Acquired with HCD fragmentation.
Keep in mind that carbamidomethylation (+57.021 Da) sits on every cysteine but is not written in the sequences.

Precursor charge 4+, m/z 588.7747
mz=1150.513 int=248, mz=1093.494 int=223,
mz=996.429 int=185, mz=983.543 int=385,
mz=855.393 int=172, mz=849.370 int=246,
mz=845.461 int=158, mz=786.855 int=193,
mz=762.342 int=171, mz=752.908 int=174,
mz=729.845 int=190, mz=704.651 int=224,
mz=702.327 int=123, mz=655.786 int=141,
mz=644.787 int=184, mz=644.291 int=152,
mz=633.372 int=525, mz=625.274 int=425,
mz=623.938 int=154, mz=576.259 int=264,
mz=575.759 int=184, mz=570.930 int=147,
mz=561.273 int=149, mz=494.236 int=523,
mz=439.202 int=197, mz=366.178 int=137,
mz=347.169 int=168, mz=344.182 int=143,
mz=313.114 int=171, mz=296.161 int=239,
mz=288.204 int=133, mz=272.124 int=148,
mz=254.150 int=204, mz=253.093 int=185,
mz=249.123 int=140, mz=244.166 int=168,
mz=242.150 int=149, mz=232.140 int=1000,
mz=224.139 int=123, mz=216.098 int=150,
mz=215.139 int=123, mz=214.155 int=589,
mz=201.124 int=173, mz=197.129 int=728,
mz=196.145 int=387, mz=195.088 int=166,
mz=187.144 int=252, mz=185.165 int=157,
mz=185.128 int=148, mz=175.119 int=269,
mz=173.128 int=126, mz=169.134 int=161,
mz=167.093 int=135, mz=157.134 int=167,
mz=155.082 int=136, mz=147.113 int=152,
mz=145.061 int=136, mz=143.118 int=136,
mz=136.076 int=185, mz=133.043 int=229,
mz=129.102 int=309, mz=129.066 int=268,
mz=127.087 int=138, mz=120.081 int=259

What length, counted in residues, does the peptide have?
21 amino acid residues.

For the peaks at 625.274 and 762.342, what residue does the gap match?
The observed gap, 137.068, agrees with the residue mass of histidine (H), 137.059.

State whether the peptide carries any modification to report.
No, none to report.

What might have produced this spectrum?
QIAGLCHDLGHGPFSHMFDGR
P(correct): 0.99

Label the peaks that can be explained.
- y2, 232.140
- a2, 214.155
- y4, 494.236
- y5, 625.274
- y1, 175.119
- internal-AG, 129.066
- imm(F), 120.081
- y10, 1150.513
- y7, 849.370
- b3-NH3, 296.161
- imm(C(cam)), 133.043
- y9, 1093.494
- b8-H2O^2, 439.202
- y14^2, 786.855
- y8, 996.429
- internal-HD, 253.093
- y10^2, 575.759
- y11^2 13C, 644.787
- y15^2, 855.393
- y6, 762.342
- y3, 347.169
- internal-IA-CO, 157.134
- internal-GH, 195.088
- y16^3, 623.938
- y11^2, 644.291
- b2, 242.150
- internal-IA, 185.128
- internal-GP-CO, 127.087
- internal-HDL, 366.178
- internal-GP, 155.082
- internal-GH-CO, 167.093
- b2-H2O, 224.139